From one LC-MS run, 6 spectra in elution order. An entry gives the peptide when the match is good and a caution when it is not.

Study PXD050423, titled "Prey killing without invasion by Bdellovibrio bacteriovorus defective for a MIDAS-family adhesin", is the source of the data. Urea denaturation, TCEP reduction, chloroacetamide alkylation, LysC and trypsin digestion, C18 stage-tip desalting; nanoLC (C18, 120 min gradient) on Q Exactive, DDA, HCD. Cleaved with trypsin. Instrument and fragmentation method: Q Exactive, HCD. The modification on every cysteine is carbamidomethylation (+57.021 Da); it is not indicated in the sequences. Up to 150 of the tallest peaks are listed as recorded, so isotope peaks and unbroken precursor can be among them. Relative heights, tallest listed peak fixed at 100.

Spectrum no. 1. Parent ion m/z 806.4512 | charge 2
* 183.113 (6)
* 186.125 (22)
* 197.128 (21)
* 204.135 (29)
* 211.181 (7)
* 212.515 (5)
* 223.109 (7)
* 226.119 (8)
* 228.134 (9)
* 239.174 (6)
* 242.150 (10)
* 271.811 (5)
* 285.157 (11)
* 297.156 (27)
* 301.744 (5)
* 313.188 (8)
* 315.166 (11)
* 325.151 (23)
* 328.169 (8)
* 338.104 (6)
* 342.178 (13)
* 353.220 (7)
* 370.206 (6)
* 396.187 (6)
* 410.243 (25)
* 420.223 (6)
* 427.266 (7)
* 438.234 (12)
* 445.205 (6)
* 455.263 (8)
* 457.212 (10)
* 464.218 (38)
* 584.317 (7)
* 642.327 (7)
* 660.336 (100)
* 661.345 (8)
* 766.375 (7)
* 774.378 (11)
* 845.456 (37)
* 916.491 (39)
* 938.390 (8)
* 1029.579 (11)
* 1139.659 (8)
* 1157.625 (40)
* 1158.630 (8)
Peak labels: y2 +GK at 204.135 | y4 +ME at 464.218 | y6 +PV at 660.336 | y8 +GK at 845.456 | y9 +A at 916.491 | y10 +L at 1029.579 | y12 +GA at 1157.625 | b3 +GLG at 228.134 | b4 +N at 342.178 | b5 +I at 455.263 | y2-H2O at 186.125 | y3-H2O at 315.166 | y6-H2O at 642.327 | b4-NH3 at 325.151 | b5-NH3 at 438.234 | a5 at 427.266 | internal PV at 197.128 | internal IGA at 242.150 | internal LGN at 285.157 | internal GALA at 313.188 | internal PVM at 328.169 | internal PVME at 457.212 | y6 isotope at 661.345 | y12 isotope at 1158.630
Interpretation: GLGNIGALAGKPVMEGK
P(correct): 0.99
Alternative assignments: none close

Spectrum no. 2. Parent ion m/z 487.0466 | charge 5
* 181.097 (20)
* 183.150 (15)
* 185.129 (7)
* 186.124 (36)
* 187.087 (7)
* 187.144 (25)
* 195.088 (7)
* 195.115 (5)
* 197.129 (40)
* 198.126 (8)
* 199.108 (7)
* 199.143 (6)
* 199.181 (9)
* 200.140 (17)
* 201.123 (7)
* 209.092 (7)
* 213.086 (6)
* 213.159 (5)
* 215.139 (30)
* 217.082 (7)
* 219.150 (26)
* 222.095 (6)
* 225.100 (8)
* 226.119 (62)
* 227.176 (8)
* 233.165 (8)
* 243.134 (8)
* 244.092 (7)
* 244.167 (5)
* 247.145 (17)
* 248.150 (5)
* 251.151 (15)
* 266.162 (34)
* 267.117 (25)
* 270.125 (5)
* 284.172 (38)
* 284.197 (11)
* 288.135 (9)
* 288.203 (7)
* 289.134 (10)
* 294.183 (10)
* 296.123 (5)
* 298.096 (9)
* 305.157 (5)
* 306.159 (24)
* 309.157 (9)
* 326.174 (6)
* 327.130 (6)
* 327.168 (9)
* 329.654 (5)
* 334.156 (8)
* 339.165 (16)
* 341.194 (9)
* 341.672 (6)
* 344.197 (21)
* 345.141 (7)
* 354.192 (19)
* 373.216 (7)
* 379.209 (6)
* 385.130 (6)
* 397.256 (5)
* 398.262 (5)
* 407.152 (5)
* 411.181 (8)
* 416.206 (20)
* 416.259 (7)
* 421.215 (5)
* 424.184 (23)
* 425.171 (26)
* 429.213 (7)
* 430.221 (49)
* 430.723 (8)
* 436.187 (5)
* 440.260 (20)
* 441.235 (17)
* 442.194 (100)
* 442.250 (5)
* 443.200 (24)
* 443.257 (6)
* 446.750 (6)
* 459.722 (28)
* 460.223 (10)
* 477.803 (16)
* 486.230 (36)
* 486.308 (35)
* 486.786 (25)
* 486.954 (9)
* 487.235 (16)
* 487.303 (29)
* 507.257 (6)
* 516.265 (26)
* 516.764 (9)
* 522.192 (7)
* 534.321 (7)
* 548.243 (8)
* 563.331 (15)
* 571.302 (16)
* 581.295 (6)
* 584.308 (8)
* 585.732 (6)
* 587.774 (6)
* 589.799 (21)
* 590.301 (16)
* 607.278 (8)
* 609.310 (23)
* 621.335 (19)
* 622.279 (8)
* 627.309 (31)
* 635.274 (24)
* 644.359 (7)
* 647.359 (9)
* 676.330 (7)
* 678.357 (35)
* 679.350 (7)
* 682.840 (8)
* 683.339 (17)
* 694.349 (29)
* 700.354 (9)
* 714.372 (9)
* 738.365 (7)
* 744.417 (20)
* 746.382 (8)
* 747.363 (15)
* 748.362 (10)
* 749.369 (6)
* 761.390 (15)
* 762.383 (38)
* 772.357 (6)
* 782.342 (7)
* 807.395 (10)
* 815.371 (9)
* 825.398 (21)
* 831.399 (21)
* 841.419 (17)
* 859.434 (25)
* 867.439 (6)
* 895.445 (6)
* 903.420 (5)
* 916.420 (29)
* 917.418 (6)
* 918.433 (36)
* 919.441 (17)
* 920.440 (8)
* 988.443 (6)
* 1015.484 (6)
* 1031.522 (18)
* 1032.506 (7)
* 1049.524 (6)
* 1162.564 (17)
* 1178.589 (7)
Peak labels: y2 +HK at 284.172 | y3 +I at 397.256 | y4 +H at 534.321 | y5 +C at 694.349 | y6 +H at 831.399 | y6^2 at 416.206 | y7 +S at 918.433 | y7^2 at 459.722 | y8 +L at 1031.522 | y8^2 at 516.265 | y9 +F at 1178.589 | y9^2 at 589.799 | y10^2 +W at 682.840 | y11^2 +E at 747.363 | b2 +GK at 186.124 | b6 at 627.309 | y2-H2O at 266.162 | y5-NH3^2 at 339.165 | y8-H2O^2 at 507.257 | b6-H2O^2 at 305.157 | b8-H2O at 807.395 | b10-H2O at 1049.524 | internal PQT-H2O at 309.157 | internal QTD-H2O at 327.130 | internal PQT at 327.168 | internal QTD at 345.141 | internal SHC at 385.130 | internal CHI at 411.181 | internal LEW at 429.213 | internal PTLE at 441.235 | internal PQTD at 442.194 | internal SHCH at 522.192 | internal HCHI at 548.243 | internal PQTD isotope at 443.200 | y7^2 isotope at 460.223 | y8^2 isotope at 516.764 | y9^2 isotope at 590.301 | y7 isotope at 919.441 | y7 2nd isotope at 920.440
Interpretation: GKPQTDPTLEWFLSHCHIHK
P(correct): 0.99
Alternative assignments: none close

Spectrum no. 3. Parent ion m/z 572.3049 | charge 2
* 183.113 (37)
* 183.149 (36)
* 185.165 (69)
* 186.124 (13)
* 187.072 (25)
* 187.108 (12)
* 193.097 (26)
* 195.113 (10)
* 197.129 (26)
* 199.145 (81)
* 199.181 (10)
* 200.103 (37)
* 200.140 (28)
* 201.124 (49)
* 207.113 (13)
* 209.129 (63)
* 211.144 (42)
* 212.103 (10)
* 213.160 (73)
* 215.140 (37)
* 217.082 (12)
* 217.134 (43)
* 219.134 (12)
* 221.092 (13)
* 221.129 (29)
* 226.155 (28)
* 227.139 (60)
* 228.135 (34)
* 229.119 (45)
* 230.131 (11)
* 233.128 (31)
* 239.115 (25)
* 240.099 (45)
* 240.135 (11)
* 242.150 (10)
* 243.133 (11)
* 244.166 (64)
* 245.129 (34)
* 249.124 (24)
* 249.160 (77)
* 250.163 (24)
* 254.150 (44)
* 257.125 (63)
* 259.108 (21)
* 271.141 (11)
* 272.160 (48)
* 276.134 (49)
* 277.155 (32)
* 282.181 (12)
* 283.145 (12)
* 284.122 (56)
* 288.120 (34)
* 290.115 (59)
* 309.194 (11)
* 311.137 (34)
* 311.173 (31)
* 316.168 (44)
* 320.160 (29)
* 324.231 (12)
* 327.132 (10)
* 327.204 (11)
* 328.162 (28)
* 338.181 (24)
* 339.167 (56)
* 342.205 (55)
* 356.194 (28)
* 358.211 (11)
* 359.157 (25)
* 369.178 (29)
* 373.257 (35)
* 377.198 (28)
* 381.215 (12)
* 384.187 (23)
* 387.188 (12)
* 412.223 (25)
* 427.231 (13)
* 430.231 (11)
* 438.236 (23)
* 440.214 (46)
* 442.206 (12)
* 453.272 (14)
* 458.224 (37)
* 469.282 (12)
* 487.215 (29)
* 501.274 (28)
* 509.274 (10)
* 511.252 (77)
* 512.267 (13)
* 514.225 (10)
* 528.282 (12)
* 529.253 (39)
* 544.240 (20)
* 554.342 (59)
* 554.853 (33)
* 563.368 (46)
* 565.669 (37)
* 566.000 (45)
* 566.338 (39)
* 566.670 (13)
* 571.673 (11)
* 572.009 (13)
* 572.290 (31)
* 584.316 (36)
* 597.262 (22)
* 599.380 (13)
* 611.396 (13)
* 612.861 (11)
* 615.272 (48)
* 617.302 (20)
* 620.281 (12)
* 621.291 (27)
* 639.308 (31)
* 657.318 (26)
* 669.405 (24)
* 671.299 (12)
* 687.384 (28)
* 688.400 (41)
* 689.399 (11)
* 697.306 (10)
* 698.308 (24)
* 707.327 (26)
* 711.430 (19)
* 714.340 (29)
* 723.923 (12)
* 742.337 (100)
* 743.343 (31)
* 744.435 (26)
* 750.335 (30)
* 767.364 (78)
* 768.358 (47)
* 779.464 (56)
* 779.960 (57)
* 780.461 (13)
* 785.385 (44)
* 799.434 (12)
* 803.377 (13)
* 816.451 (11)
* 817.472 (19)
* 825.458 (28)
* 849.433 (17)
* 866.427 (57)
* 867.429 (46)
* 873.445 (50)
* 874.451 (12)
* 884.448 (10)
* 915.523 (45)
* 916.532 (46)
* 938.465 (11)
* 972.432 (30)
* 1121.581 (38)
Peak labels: b3 +GLT at 272.160 | b4 +D at 387.188 | b5 +A at 458.224 | b7 +AQ at 657.318 | b8 +Q at 785.385 | b9 +V at 884.448 | y3-H2O at 242.150 | b3-H2O at 254.150 | b4-H2O at 369.178 | b5-H2O at 440.214 | b6-H2O at 511.252 | b7-H2O at 639.308 | b8-H2O at 767.364 | b9-H2O at 866.427 | a3 at 244.166 | a5 at 430.231 | b9-H2O isotope at 867.429
Interpretation: GLTDAAQQVVAA
P(correct): 0.75
Alternative assignments: other (prob. 0.25)

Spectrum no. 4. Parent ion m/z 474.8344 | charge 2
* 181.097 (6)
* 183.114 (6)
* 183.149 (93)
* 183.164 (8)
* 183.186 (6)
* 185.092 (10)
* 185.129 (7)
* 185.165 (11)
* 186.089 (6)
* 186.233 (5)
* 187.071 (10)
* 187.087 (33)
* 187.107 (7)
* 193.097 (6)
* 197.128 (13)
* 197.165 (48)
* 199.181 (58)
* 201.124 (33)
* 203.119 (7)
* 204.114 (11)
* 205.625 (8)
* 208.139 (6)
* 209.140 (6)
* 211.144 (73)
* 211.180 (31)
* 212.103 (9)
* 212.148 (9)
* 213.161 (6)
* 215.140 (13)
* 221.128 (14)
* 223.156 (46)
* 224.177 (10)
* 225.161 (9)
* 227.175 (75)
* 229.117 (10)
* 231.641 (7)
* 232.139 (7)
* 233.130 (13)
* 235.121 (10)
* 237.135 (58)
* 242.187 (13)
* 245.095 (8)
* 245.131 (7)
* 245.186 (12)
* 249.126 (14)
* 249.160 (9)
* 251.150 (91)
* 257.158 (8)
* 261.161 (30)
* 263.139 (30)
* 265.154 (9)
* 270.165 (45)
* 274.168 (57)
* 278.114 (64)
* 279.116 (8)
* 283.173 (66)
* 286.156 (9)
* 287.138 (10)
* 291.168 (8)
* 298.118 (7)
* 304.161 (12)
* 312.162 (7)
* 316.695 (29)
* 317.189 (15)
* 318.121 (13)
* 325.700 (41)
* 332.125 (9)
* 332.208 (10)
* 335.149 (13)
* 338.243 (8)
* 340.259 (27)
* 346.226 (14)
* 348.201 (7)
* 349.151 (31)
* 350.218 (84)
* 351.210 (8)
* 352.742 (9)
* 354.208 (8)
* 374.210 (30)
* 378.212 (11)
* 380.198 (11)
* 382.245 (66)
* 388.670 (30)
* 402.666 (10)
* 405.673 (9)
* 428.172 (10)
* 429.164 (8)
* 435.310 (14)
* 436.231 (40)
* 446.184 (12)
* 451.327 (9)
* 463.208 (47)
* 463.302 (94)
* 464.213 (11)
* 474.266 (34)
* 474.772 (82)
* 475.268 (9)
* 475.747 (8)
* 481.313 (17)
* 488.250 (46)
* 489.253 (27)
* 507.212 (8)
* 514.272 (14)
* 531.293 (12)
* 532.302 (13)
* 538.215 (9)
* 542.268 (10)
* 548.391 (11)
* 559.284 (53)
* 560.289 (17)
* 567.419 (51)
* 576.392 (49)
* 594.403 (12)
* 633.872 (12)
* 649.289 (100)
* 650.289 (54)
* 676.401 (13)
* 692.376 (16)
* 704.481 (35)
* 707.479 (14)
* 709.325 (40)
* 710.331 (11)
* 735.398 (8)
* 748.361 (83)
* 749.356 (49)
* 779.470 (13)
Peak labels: y2 +LL at 245.186 | y3 +H at 382.245 | y4 +V at 481.313 | y5 +I at 594.403 | y6 +I at 707.479 | b2 +KL at 242.187 | b5 +IIV at 567.419 | b6 +H at 704.481 | b6^2 at 352.742 | y2-H2O at 227.175 | y4-H2O at 463.302 | b2-H2O at 224.177 | b2-NH3 at 225.161 | b3-NH3 at 338.243 | b4-NH3 at 451.327
Interpretation: KLIIVHLL
P(correct): 0.65
Alternative assignments: other (prob. 0.35)

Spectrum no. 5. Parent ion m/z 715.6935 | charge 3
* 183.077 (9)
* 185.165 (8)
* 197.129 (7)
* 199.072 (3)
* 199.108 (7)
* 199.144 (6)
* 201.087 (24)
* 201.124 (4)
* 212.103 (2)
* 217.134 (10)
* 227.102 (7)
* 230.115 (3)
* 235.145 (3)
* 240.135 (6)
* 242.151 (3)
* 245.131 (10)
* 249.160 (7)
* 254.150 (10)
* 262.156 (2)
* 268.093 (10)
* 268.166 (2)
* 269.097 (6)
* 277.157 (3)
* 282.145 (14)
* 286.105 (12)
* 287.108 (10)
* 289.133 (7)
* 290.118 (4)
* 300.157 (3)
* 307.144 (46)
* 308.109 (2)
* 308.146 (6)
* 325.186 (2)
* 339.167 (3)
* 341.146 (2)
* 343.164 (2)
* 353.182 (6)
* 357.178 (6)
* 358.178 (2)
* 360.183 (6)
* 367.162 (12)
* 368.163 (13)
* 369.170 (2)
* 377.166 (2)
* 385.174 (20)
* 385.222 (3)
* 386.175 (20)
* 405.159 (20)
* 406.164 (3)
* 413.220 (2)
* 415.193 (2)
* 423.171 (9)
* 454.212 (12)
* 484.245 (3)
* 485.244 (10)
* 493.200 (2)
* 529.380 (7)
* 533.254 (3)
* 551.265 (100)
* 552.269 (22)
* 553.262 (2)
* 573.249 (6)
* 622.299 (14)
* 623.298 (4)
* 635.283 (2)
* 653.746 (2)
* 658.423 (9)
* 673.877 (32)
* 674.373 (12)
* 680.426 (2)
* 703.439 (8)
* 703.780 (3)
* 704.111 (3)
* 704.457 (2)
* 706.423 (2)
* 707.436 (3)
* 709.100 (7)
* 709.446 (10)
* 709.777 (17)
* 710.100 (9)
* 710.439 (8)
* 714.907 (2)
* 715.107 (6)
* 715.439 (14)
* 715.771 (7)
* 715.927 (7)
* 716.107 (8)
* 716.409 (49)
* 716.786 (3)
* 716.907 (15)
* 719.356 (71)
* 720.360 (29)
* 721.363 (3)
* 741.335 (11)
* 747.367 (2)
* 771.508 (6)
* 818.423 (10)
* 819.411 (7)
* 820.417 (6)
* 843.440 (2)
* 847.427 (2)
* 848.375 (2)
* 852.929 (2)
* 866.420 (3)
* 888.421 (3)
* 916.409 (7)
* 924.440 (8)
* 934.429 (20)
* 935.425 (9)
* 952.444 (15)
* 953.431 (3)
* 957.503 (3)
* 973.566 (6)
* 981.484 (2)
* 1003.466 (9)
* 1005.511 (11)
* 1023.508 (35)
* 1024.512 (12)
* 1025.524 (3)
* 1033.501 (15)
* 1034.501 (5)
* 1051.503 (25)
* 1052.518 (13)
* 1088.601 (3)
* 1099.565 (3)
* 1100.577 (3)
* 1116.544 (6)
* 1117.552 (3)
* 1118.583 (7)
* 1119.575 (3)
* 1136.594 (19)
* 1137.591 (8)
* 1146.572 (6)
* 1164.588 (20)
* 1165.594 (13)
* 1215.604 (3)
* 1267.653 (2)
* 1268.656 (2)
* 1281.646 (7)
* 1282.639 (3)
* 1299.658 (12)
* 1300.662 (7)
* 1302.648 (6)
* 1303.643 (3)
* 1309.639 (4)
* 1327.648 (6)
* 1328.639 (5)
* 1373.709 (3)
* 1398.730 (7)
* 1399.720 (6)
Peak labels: nothing assigned
Interpretation: no peptide assigned

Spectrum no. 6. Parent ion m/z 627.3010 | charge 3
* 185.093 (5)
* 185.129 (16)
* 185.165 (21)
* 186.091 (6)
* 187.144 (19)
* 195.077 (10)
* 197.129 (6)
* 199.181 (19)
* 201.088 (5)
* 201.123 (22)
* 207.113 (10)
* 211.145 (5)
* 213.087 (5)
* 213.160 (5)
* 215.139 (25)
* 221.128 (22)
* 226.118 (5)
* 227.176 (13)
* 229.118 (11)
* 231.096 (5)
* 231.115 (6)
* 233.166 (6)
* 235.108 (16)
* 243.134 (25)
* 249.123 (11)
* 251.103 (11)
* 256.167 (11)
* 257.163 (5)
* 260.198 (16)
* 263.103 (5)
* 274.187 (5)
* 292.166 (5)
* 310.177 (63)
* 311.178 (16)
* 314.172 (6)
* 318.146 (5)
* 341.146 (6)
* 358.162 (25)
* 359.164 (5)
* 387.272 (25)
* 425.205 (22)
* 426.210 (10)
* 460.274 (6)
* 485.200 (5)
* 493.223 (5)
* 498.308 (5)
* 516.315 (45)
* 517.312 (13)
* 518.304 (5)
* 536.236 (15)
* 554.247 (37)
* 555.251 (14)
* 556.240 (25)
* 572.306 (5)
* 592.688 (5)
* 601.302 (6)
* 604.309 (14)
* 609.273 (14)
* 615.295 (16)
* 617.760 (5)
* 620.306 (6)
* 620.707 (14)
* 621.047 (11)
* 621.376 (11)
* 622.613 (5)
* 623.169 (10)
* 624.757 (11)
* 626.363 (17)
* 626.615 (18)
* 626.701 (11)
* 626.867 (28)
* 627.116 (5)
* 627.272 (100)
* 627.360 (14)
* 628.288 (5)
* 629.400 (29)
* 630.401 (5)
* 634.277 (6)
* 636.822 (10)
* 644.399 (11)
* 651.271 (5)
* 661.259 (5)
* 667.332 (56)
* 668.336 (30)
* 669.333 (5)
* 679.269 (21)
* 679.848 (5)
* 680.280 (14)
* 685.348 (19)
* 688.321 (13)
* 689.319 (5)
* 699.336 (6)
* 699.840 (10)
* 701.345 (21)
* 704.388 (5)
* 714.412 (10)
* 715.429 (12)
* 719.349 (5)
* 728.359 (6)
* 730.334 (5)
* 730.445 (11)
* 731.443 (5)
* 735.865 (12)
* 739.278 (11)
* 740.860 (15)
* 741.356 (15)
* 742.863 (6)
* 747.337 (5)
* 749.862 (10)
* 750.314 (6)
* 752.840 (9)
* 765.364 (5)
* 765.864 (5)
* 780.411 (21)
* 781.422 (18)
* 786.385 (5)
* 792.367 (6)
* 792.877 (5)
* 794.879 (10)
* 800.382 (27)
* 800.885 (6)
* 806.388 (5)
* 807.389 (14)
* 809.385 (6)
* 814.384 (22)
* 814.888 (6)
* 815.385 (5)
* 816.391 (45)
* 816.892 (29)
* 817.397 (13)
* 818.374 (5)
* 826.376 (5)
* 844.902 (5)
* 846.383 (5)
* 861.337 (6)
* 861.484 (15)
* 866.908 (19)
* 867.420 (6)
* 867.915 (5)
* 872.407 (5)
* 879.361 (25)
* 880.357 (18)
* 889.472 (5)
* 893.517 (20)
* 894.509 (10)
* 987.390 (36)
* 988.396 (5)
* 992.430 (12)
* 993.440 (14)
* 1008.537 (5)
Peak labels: y2 +VR at 274.187 | y3 +L at 387.272 | y4 +E at 516.315 | y5 +I at 629.400 | y6 +T at 730.445 | y7 +Y at 893.517 | y9^2 +ID(+21.98) at 572.306 | y10^2 +E at 636.822 | y11^2 +E at 701.345 | y12^2 +E at 765.864 | y13^2 +T at 816.391 | y14^2 +T at 866.908 | b2 +FT at 249.123 | b8 at 987.390 | y2-NH3 at 257.163 | y4-H2O at 498.308 | y13-H2O^2 at 807.389 | b2-H2O at 231.115 | a2 at 221.128 | y5 isotope at 630.401 | y6 isotope at 731.443 | y13^2 isotope at 816.892 | y13^2 2nd isotope at 817.397 | b8 isotope at 988.396
Interpretation: FTTEEEIDYTIELVR with a sodium ion in place of a proton (+21.982 Da); the site is not settled
P(correct): 0.90
Alternative assignments: none close